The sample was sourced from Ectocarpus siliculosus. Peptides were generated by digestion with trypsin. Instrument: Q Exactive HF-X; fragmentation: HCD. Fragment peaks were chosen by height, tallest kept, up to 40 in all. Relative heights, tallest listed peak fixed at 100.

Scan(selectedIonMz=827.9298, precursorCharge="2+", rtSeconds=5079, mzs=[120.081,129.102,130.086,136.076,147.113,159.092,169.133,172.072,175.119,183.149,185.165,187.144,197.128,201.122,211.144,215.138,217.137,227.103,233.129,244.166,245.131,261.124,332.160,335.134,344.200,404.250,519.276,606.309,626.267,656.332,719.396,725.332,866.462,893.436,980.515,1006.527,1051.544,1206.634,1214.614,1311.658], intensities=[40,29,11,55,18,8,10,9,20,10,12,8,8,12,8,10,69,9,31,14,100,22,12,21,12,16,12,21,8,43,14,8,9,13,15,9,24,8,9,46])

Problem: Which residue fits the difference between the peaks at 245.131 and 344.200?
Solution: Between the peaks lies a gap of 99.069, matching valine (V), for which the residue mass is 99.068.

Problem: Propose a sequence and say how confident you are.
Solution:
1) MLVPYANFLSN(+0.98)GTVK (confident)

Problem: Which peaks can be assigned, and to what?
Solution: y1 +K = 147.113, y4 +GTV = 404.250, y5 +N(+0.98) = 519.276, y6 +S = 606.309, y7 +L = 719.396, y8 +F = 866.462, y10 +AN = 1051.544, y11 +Y = 1214.614, y12 +P = 1311.658, y12²⁺ = 656.332, b2 +ML = 245.131, b3 +V = 344.200, y1-H2O = 129.102, y1-NH3 = 130.086, a2 = 217.137, internal VP-CO = 169.133, internal VP = 197.128, internal LS = 201.122, internal PY-CO = 233.129, internal PY = 261.124, internal PYA = 332.160, immonium F = 120.081, immonium Y = 136.076